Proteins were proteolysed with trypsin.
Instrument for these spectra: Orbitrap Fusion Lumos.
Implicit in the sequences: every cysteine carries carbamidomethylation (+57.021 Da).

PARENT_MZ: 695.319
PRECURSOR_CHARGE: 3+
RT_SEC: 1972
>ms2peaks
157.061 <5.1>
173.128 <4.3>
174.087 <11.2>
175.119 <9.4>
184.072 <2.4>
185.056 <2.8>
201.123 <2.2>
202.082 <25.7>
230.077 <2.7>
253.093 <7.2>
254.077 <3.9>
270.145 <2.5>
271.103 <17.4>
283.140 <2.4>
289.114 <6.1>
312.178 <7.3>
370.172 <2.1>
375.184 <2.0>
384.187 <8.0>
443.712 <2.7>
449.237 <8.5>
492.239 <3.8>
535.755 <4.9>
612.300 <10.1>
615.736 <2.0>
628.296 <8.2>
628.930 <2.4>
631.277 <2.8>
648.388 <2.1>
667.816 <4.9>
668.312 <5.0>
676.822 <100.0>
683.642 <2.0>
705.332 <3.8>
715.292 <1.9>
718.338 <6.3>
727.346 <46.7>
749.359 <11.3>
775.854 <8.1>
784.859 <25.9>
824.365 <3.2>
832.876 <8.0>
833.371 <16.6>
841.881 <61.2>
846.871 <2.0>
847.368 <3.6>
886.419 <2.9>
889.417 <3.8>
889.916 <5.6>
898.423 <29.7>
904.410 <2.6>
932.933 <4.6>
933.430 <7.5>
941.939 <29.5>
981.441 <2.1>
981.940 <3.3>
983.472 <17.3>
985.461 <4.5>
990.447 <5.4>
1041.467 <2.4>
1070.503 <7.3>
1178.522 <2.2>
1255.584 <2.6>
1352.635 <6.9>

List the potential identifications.
#1 NSSLNDTPGQSPHHYHHR, 0.99

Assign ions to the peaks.
173.128 -> internal SL-CO, 174.087 -> a2, 175.119 -> y1, 184.072 -> b2-H2O, 185.056 -> b2-NH3, 201.123 -> internal SL, 202.082 -> b2, 230.077 -> internal ND, 271.103 -> b3-H2O, 283.140 -> internal PGQ, 289.114 -> b3, 312.178 -> y2, 370.172 -> internal PGQS, 375.184 -> y5++, 384.187 -> b4-H2O, 443.712 -> y6++, 449.237 -> y3, 492.239 -> y7++, 535.755 -> y8++, 612.300 -> y4, 628.296 -> y10++, 667.816 -> y11-H2O++, 668.312 -> y11-H2O++ M+1, 676.822 -> y11++, 715.292 -> b7-NH3, 718.338 -> y12-H2O++, 727.346 -> y12++, 749.359 -> y5, 775.854 -> y13-H2O++, 784.859 -> y13++, 832.876 -> y14-H2O++, 833.371 -> y14-NH3++, 841.881 -> y14++, 886.419 -> y6, 889.417 -> y15-H2O++, 889.916 -> y15-NH3++, 898.423 -> y15++, 932.933 -> y16-H2O++, 933.430 -> y16-NH3++, 941.939 -> y16++, 983.472 -> y7, 985.461 -> y17++, 1070.503 -> y8, 1255.584 -> y10, 1352.635 -> y11

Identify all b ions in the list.
b2 and b3.

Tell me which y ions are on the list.
y1, y2, y3, y4, y5, y6, y7, y8, y10, y11, y12, y13, y14, y15, y16 and y17.